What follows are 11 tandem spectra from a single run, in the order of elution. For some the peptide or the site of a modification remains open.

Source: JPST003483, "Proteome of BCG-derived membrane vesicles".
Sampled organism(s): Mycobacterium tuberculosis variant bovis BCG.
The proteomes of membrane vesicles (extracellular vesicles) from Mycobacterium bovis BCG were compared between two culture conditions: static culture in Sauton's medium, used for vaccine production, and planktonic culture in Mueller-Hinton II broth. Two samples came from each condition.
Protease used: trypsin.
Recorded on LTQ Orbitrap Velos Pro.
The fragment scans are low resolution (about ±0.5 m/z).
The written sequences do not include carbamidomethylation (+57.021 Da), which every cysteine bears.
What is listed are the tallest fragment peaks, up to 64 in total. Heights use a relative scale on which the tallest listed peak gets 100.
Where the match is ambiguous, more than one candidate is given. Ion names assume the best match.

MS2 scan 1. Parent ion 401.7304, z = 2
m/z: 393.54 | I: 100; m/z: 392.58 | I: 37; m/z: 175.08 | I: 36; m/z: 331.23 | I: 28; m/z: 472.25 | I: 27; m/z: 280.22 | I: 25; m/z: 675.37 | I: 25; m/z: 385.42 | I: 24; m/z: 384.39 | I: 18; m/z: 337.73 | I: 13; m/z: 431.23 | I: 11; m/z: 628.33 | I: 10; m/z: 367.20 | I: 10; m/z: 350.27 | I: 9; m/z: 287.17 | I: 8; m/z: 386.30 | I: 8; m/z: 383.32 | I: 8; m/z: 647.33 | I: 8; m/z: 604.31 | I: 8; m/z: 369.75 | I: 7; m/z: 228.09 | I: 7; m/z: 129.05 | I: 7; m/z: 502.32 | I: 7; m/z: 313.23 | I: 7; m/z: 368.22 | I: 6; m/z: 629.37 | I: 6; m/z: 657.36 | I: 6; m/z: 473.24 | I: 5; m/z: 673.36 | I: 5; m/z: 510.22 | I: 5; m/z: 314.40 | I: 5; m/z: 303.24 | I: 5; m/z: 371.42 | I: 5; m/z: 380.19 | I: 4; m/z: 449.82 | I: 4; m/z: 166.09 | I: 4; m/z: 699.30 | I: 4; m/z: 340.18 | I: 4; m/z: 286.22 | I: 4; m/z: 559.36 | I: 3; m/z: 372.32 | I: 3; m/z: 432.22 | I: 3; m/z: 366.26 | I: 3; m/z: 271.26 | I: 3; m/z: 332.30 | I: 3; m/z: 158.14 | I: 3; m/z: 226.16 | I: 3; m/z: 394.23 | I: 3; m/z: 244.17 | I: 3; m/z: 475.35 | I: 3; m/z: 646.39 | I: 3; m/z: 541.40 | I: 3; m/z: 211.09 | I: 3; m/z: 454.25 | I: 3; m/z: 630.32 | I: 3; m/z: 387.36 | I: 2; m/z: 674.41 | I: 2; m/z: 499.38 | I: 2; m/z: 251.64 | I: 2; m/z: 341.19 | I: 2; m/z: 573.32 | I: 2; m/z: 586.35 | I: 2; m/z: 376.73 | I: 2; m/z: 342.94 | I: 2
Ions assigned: 175.08 (y1) | 331.23 (y2) | 586.35 (y5) | 673.36 (y6) | 472.25 (b5) | 628.33 (b6) | 158.14 (y1-NH3) | 384.39 (y3-H2O) | 383.32 (b4-H2O) | 454.25 (b5-H2O) | 392.58 (p-H2O 2+) | 393.54 (p-NH3 2+) | 674.41 (y6 M+1)
Matches: {"[Acetyl]-SSLAARR": 0.50}

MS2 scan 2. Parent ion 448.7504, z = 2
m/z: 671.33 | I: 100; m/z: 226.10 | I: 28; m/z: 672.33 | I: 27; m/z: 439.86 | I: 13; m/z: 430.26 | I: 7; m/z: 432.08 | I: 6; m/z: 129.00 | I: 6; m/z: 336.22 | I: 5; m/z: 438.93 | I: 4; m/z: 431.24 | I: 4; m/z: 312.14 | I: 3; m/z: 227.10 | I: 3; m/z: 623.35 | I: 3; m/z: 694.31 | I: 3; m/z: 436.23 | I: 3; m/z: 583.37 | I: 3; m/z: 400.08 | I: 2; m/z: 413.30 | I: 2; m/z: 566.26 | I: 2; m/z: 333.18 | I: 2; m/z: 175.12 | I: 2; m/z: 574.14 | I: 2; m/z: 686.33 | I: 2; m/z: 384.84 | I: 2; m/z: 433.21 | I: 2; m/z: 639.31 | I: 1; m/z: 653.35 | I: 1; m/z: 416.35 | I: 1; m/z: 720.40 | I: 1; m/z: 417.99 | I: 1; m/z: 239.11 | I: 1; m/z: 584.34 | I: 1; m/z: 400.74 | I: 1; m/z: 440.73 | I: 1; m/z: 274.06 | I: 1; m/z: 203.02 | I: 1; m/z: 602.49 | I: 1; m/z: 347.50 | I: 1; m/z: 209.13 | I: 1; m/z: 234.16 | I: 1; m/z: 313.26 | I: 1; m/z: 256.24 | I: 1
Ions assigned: none
Matches: unknown

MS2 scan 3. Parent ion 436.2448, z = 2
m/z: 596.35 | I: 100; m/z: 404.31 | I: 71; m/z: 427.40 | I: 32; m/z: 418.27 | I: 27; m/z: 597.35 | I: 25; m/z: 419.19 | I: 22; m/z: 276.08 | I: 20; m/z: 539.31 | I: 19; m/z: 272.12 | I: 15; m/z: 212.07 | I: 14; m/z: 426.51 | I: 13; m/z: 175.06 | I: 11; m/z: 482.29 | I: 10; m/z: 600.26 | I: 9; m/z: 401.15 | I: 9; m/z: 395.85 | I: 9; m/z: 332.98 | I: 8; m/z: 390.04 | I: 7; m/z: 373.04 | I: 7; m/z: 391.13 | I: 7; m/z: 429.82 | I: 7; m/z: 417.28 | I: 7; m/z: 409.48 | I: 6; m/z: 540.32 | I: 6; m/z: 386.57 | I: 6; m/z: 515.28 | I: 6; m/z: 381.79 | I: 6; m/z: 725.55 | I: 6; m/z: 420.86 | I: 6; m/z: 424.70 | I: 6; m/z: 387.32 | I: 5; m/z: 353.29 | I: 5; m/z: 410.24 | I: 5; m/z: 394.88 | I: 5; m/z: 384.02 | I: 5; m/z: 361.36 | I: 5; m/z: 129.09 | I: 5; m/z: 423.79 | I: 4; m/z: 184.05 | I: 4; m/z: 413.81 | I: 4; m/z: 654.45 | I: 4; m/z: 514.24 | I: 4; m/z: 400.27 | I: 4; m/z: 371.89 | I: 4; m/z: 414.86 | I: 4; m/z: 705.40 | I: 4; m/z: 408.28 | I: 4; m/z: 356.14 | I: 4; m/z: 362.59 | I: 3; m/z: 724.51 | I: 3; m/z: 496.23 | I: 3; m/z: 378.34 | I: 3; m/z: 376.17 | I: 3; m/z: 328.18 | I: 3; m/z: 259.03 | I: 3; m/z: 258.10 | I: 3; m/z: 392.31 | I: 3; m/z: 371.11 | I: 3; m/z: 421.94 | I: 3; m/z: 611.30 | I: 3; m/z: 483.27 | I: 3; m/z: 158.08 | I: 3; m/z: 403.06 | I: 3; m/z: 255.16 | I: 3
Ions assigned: 175.06 (y1) | 272.12 (y2) | 482.29 (y4) | 539.31 (y5) | 596.35 (y6) | 276.08 (b2) | 332.98 (b3) | 390.04 (b4) | 600.26 (b6) | 158.08 (y1-NH3) | 258.10 (b2-H2O) | 259.03 (b2-NH3) | 427.40 (p-H2O 2+) | 483.27 (y4 M+1) | 540.32 (y5 M+1) | 597.35 (y6 M+1)
Matches: {"M[Oxidation]KGGPLPR": 0.95}
Formula: C37H66N12O10S
Monoisotopic mass: 870.4746 Da
Precursor mass error: +0.6 ppm
Cleavages seen: 5 of 7
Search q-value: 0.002
Organism: Mycobacterium tuberculosis
Residues whose order the peaks leave open: M1-K2, P5-L6

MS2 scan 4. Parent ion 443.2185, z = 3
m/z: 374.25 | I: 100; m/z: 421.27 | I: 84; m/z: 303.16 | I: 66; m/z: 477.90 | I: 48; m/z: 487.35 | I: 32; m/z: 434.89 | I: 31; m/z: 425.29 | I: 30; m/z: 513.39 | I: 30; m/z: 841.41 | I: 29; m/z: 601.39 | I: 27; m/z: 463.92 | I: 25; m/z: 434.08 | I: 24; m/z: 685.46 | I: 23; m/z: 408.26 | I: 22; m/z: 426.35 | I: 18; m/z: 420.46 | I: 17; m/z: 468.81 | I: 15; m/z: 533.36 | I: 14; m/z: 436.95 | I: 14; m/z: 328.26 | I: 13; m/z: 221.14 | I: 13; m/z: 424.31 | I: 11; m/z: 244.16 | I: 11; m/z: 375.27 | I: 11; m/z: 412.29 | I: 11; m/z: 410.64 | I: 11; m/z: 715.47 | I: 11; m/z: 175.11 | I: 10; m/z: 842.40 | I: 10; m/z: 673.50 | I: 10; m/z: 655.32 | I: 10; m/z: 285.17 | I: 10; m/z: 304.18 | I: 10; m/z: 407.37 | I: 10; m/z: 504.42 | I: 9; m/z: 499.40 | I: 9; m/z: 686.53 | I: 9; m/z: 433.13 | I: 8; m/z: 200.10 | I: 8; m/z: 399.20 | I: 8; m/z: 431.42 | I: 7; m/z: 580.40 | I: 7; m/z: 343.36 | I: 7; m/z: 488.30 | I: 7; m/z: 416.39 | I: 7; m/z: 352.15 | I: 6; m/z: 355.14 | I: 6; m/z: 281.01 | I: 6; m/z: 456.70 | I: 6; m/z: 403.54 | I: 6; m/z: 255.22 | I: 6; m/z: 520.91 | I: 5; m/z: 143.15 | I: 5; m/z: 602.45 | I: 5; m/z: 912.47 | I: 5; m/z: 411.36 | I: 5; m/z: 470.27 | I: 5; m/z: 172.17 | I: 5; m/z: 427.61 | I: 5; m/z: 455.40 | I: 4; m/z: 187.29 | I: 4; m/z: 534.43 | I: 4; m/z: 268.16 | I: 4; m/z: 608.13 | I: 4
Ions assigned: none
Matches: unknown

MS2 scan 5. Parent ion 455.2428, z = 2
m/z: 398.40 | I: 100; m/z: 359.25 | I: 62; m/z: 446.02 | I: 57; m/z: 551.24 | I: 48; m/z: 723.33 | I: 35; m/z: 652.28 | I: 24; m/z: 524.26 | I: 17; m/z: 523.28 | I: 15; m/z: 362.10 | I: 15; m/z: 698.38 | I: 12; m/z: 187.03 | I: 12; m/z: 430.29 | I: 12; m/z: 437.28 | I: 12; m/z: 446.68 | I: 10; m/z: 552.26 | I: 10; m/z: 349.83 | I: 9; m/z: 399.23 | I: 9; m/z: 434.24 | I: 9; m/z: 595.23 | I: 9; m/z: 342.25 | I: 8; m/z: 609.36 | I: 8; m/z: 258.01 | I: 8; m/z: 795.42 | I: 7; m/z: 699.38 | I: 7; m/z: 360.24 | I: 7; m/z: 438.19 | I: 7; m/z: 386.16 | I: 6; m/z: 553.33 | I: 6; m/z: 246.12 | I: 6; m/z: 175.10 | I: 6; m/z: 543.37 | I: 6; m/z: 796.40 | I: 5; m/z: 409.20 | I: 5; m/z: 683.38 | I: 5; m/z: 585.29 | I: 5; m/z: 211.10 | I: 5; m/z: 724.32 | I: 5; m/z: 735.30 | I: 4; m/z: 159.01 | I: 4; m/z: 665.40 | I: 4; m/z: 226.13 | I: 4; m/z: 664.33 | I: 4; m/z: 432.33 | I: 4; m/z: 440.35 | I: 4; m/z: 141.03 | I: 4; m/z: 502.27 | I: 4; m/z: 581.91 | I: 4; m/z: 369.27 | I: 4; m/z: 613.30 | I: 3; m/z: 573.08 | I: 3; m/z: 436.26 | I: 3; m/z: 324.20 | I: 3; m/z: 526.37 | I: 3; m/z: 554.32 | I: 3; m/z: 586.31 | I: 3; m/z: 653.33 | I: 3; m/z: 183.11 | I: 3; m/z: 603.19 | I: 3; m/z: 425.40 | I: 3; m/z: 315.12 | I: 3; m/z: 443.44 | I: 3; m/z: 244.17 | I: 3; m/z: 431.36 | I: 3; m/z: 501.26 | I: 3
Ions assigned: none
Matches: no confident match

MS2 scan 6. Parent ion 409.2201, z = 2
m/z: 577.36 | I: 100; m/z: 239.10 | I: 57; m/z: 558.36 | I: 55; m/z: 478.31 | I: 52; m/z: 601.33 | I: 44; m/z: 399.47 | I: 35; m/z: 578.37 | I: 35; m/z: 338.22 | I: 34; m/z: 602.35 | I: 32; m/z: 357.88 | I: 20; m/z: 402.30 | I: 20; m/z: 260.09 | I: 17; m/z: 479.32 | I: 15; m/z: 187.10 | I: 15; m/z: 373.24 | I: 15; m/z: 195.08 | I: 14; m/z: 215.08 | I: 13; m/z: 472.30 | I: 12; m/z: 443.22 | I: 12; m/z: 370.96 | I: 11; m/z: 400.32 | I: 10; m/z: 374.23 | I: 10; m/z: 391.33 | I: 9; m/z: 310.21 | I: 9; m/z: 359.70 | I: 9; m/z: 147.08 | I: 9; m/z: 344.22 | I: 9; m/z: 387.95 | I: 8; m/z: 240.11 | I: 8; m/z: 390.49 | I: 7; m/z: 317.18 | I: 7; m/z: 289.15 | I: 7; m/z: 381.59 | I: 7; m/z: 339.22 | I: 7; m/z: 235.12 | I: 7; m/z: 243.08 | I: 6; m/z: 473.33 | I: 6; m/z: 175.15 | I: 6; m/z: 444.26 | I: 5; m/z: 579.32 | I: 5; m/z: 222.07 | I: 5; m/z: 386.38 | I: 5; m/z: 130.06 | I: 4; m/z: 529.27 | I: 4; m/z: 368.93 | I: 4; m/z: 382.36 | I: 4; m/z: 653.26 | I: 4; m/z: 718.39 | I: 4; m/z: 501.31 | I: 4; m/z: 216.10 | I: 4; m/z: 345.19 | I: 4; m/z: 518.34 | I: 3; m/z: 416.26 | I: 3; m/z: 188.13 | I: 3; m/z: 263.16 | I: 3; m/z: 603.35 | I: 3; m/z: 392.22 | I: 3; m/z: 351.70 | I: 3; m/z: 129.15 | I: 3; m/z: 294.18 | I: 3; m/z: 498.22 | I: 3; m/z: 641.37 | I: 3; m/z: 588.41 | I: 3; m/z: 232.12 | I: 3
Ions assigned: 175.15 (y1) | 402.30 (y4) | 558.36 (y6) | 718.39 (y7) | 359.70 (y7 2+) | 260.09 (b2) | 317.18 (b3) | 416.26 (b4) | 529.27 (b5) | 215.08 (y2-NH3)
Matches: {"VCGVIGGR": 0.90}
Formula: C33H60N12O10S
Monoisotopic mass: 816.4276 Da
Precursor mass error: -2.4 ppm
Cleavages seen: 6 of 7
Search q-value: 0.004
Organism: Mycobacterium tuberculosis
Residues whose order the peaks leave open: none

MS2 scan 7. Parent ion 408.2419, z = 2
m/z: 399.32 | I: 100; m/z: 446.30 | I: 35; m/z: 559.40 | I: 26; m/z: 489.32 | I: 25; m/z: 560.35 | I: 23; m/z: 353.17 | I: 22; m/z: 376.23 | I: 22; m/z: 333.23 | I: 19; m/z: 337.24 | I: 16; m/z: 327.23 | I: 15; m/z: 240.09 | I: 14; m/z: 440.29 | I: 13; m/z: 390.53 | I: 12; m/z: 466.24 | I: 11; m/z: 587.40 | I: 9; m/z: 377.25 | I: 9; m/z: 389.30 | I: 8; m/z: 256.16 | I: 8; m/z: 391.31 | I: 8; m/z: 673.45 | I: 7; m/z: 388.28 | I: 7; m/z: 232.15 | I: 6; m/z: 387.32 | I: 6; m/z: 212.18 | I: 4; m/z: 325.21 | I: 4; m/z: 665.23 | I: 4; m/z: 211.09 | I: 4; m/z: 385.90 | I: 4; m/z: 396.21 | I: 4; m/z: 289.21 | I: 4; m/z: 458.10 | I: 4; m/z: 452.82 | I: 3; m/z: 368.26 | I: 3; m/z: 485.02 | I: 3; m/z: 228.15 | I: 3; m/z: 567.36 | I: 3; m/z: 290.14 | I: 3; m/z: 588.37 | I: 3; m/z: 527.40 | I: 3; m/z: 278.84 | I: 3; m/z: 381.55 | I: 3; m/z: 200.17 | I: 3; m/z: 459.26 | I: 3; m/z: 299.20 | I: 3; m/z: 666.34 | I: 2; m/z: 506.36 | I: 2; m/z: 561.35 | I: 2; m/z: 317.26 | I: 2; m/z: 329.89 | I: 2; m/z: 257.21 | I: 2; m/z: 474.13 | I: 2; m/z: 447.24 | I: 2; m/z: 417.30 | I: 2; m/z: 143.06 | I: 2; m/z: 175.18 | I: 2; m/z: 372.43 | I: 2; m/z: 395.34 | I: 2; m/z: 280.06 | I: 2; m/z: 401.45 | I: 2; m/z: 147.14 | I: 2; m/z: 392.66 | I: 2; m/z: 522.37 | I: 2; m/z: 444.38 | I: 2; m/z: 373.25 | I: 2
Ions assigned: 175.18 (y1) | 289.21 (y2) | 376.23 (y3) | 489.32 (y4) | 560.35 (y5) | 673.45 (y6) | 337.24 (y6 2+) | 143.06 (b2) | 256.16 (b3) | 327.23 (b4) | 440.29 (b5) | 527.40 (b6) | 228.15 (a3) | 299.20 (a4) | 399.32 (p-H2O 2+) | 561.35 (y5 M+1)
Matches: {"AALALSNR": 0.98}
Formula: C34H62N12O11
Monoisotopic mass: 814.4661 Da
Precursor mass error: +3.9 ppm
Cleavages seen: 6 of 7
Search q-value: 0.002
Residues whose order the peaks leave open: none

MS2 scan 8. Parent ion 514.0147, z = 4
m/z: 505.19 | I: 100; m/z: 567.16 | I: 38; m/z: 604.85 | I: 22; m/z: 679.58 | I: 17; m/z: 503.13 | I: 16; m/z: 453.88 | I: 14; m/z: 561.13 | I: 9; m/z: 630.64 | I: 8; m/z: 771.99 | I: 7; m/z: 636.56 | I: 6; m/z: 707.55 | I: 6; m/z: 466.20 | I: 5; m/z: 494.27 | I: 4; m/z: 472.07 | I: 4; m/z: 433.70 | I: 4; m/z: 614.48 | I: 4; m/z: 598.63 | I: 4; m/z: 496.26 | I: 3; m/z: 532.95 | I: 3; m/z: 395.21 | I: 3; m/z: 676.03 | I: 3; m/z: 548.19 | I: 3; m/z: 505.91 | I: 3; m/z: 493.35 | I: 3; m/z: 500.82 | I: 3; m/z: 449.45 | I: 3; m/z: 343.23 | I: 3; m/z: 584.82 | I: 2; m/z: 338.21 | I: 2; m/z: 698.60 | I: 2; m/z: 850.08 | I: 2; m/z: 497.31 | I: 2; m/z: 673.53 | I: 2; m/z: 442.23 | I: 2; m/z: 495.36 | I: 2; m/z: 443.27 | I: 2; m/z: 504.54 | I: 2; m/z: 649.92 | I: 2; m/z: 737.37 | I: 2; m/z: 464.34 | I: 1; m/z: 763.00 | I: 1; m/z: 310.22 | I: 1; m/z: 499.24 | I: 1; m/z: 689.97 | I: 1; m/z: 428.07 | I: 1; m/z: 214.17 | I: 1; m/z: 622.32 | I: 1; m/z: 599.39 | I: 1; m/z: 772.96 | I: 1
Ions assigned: 343.23 (y6 2+) | 532.95 (y9 2+) | 614.48 (y10 2+) | 707.55 (y12 2+) | 771.99 (y13 2+) | 850.08 (y15 2+) | 567.16 (y15 3+) | 604.85 (y16 3+) | 561.13 (y15-H2O 3+) | 338.21 (b3-NH3) | 493.35 (b5-H2O) | 494.27 (b5-NH3) | 630.64 (b17-H2O 3+ or b17-NH3 3+)
Matches: {"QIIGVEDAYHIESGKEHK": 0.99}
Formula: C90H141N25O30
Monoisotopic mass: 2052.0276 Da
Precursor mass error: +1.0 ppm
Cleavages seen: 7 of 17
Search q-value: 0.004
Organism: Mycobacterium tuberculosis
Residues whose order the peaks leave open: Q1-I2, G4-V5, D7-A8, H10-E12, S13-K18

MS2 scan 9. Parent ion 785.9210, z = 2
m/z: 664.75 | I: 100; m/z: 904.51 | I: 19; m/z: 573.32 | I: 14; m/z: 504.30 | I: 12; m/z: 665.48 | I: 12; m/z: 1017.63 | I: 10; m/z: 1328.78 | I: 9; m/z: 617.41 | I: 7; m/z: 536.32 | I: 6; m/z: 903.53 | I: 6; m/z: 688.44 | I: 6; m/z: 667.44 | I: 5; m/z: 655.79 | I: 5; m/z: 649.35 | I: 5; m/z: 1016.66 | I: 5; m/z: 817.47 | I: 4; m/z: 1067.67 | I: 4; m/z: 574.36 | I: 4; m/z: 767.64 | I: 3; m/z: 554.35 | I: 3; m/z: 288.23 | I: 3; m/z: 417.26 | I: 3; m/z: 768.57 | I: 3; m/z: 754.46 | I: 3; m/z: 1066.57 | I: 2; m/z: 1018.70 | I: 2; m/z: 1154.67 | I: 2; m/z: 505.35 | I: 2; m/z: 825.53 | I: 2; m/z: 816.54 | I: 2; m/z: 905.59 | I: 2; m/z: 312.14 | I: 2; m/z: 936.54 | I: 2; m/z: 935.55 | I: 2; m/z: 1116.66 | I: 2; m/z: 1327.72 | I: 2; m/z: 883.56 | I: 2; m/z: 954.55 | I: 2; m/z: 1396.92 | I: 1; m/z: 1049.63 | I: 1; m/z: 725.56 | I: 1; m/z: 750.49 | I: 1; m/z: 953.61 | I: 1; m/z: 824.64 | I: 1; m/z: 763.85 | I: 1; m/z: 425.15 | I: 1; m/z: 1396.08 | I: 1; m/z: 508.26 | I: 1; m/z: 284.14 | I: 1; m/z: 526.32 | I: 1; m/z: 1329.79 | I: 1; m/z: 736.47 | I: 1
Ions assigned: none
Matches: none found

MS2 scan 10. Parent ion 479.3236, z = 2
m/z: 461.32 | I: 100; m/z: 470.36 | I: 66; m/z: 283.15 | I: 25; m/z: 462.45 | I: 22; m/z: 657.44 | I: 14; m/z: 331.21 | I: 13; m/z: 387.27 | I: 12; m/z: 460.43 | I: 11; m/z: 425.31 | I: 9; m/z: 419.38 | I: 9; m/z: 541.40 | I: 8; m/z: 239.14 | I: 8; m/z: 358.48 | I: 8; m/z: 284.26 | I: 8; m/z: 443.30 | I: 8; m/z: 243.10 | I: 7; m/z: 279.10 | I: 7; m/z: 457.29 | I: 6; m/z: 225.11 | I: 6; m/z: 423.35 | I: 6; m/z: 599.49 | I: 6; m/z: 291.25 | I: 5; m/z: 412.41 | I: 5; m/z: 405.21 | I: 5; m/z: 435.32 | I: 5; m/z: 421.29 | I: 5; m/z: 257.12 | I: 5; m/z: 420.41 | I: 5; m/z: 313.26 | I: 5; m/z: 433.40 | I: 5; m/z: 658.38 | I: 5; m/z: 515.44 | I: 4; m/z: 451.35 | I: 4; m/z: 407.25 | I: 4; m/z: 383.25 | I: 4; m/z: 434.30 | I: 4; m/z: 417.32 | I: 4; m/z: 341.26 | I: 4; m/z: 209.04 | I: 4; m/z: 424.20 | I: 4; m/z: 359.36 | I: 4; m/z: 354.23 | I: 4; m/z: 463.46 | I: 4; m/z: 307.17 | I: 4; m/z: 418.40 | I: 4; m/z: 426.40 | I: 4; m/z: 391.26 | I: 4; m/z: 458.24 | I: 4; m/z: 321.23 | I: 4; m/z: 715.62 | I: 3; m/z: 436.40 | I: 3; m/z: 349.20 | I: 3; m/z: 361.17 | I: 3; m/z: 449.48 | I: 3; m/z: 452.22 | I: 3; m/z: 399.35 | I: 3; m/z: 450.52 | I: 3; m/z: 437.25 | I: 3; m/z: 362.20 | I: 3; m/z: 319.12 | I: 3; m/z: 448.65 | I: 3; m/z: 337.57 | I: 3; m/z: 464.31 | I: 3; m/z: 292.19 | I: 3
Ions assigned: none
Matches: no reliable match

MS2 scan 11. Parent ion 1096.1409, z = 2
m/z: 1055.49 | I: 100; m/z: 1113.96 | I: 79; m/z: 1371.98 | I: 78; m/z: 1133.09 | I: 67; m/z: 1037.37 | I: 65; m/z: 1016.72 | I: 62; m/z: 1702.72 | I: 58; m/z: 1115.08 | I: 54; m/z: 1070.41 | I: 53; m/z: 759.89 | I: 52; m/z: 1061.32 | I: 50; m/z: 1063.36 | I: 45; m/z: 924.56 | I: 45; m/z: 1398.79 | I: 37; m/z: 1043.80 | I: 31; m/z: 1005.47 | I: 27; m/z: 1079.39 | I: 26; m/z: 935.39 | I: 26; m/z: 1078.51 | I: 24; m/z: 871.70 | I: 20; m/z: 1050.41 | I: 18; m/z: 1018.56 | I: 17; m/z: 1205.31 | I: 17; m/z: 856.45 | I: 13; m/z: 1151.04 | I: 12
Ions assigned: none
Matches: no confident match